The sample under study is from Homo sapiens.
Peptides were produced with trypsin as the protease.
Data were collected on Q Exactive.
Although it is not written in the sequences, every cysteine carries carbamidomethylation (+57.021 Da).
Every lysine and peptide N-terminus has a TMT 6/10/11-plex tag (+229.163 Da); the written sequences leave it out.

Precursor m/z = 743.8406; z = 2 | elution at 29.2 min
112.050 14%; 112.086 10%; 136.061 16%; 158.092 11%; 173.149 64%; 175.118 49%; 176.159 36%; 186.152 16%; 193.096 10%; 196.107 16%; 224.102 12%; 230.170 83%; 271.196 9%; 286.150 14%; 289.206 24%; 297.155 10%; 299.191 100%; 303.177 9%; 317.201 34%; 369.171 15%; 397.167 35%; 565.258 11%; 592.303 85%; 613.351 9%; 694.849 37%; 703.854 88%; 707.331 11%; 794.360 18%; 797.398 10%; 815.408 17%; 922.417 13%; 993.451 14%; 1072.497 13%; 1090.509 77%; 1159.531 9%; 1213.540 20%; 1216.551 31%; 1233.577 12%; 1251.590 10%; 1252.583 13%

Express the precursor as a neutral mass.
1485.667 Da, from (m/z − 1.00728) × 2.

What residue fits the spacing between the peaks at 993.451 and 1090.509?
Subtraction gives 97.058, which matches the residue mass of proline (P) (97.053).

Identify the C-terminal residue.
Arginine, R.

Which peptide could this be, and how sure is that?
S[Phospho]PAQSDSTTQR (very strong, 99%)

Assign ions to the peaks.
112.086 (immonium R-NH3); 158.092 (y1-NH3); 175.118 (y1); 230.170 (intact tag); 286.150 (y2-NH3); 297.155 (int(PAQ)); 303.177 (y2); 369.171 (a1); 397.167 (b1); 565.258 (b3); 592.303 (y5); 694.849 (prec-H3PO4^2+); 707.331 (y6); 794.360 (y7); 797.398 (b6-H3PO4); 922.417 (y8); 993.451 (y9); 1072.497 (y10-H2O); 1090.509 (y10)

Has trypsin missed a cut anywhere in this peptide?
No, none.

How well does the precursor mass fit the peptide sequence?
The calculated value is m/z 743.8405, and the resulting error is +0.2 ppm.

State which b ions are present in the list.
b1 and b3.

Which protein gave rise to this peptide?
AF4/FMR2 family member 4 (AFF4, Q9UHB7), residues 549 to 559.